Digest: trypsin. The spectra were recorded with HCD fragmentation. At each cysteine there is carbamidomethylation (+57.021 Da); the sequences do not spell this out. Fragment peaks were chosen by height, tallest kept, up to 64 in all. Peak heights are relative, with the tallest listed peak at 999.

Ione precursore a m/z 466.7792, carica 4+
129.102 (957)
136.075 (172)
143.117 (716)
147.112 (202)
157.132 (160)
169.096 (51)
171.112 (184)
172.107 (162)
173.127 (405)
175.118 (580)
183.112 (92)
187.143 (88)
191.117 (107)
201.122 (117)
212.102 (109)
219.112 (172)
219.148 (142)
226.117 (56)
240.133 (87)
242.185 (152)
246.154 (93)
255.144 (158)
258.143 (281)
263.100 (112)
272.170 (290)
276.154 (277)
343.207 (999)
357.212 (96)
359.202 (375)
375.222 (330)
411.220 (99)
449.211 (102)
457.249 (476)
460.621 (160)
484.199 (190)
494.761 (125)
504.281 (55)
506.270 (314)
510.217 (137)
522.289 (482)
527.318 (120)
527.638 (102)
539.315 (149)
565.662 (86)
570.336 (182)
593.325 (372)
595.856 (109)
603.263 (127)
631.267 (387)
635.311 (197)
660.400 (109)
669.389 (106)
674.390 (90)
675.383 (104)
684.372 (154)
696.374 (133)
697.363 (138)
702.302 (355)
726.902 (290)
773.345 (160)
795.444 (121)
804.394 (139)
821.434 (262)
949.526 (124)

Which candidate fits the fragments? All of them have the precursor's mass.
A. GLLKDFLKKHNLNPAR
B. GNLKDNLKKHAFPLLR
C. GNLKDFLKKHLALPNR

A, peptide GLLKDFLKKHNLNPAR. How many b and y ions does each candidate match? 18 for A, 2 for B and 3 for C.

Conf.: 99%
Assigned peaks: 143.117 a2+, 171.112 b2+, 172.107 y3++, 175.118 y1+, 246.154 y2+, 343.207 y3+, 357.212 internal LKD, 411.220 y7++, 457.249 y4+, 504.281 internal LKDF, 527.318 b5+, 527.638 y13+++, 539.315 y9++, 570.336 y5+, 595.856 y10++, 669.389 y11++, 674.390 b6+, 684.372 y6+, 726.902 y12++, 821.434 y7+, 949.526 y8+